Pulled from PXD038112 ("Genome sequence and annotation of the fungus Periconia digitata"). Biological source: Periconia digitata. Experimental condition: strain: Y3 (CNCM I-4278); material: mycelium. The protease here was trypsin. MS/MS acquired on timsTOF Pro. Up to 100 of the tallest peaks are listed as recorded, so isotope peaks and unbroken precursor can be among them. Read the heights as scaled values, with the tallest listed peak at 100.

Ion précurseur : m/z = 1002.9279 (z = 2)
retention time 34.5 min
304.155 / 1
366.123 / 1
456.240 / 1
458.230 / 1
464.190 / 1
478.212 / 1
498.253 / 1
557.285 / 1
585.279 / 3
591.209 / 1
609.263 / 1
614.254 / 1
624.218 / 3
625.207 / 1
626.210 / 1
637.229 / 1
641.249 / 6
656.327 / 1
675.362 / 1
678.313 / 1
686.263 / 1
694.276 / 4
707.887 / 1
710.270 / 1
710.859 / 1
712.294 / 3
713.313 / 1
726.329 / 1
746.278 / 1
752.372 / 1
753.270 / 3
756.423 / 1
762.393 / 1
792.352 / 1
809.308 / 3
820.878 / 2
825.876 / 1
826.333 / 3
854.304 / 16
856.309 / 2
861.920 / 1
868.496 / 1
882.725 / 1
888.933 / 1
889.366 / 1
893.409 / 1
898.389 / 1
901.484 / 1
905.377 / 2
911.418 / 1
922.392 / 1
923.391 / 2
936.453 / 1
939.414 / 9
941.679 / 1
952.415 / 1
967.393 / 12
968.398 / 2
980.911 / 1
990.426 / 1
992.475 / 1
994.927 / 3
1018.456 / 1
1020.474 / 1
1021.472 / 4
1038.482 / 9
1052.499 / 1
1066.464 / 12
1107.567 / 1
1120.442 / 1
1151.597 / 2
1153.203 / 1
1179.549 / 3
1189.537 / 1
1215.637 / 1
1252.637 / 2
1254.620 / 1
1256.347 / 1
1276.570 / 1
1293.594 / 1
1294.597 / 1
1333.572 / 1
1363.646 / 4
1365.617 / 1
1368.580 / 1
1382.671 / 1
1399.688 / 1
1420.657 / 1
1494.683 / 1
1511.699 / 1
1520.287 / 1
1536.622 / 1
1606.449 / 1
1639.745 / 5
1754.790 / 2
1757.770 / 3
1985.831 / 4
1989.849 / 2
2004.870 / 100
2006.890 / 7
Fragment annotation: 304.155 y2+ +ER, 464.190 y3+ +C(cam), 624.218 y4+ +C(cam), 753.270 y5+ +E, 854.304 y6+ +T, 967.393 y7+ +L, 1066.464 y8+ +V, 1179.549 y9+ +L, 1293.594 y10+ +N, 1511.699 y12+ +FA, 1639.745 y13+ +Q, 1754.790 y14+ +D, 366.123 b3+ +SYD, 641.249 b5+ +QF, 712.294 b6+ +A, 826.333 b7+ +N, 939.414 b8+ +L, 1038.482 b9+ +V, 1252.637 b11+ +LT, 1276.570 y10-NH3+, 1494.683 y12-NH3+, 694.276 b6-H2O+, 809.308 b7-NH3+, 922.392 b8-NH3+, 1020.474 b9-H2O+, 1021.472 b9-NH3+, 1363.646 b12-H2O+, 911.418 a8+, 2004.870 precursor+, 968.398 y7+ isotope, 1294.597 y10+ isotope
First choice: SYDQFANLVLTEC(cam)C(cam)ER 0.99
Elemental formula: C84H129N23O30S2 | Monoisotopic mass: 2003.8717 Da | Matched intensity: 74% | Bond coverage: 13 of 15 | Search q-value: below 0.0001 | Species: Periconia digitata | Observed mass: 2003.841 Da | Residues whose order the peaks leave open: S1-Y2, E15-R16